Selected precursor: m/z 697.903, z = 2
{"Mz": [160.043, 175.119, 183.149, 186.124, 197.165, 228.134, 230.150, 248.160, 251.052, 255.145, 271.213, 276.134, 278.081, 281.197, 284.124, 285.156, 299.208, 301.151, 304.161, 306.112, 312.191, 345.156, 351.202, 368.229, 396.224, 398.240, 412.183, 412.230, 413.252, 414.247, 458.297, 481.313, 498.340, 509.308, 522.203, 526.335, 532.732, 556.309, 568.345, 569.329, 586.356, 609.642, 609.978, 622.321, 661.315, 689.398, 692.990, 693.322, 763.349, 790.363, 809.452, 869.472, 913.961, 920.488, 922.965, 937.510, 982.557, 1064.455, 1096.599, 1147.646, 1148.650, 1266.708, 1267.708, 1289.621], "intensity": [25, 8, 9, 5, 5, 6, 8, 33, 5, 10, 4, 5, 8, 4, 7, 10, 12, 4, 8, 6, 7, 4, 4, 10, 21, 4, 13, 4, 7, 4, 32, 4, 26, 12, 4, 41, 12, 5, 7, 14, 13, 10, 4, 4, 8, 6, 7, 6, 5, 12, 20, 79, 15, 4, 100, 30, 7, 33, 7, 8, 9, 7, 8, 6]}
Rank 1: KGINIPADQPITK
ID confidence: 99%
Calculated monoisotopic mass: 1393.7929 Da
Matched intensity: 57%
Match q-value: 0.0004
Protein: Serine-protein kinase ATM (ATM, Q13315)
Residues: 2643-2655
Organism: Homo sapiens
Residues whose order the peaks leave open: P6-D8, P10-I11, T12-K13
Fragment annotation:
- y8, 869.472
- b5, 526.335
- y2, 248.160
- y4, 458.297
- b9, 937.510
- a5, 498.340
- b4-17, 396.224
- b8, 809.452
- y5-17, 569.329
- internal PADQ, 412.183
- y5, 586.356
- b3, 299.208
- b5-17, 509.308
- internal GIN, 285.156
- b11 isotope, 1148.650
- y12 isotope, 1267.708
- y2-18, 230.150
- b11, 1147.646
- y10, 1096.599
- b4, 413.252
- internal PAD, 284.124
- y9, 982.557
- y5-18, 568.345
- internal PIT, 312.191
- y12, 1266.708
- internal IN, 228.134
- b2, 186.124
- internal GINI, 398.240
- b3-18, 281.197
- internal PADQPI, 622.321
- a3, 271.213
- b9-17, 920.488

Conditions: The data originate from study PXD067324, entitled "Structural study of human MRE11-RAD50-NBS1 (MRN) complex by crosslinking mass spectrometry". The sample material stems from Homo sapiens. MRN (Expi293F) with 80 bp dsDNA, ATP and ATM crosslinked with BS3, SDS-PAGE, in-gel trypsin digestion, C18 StageTips; EASY-nLC 1200 55 cm C18 column, Orbitrap Exploris 480 DDA top10, stepped HCD; xiSEARCH crosslink search. Experimental condition: material: purified recombinant MRN complex with ATM and DNA; strain: Expi293F (expression host); treatment: BS3 crosslinking with 80 bp dsDNA, ATP and ATM; extract: in-gel trypsin digest. Protease: trypsin. These spectra were measured on Orbitrap Exploris 480. Multiply charged fragments may be listed at their singly charged m/z, since the data were charge-deconvoluted.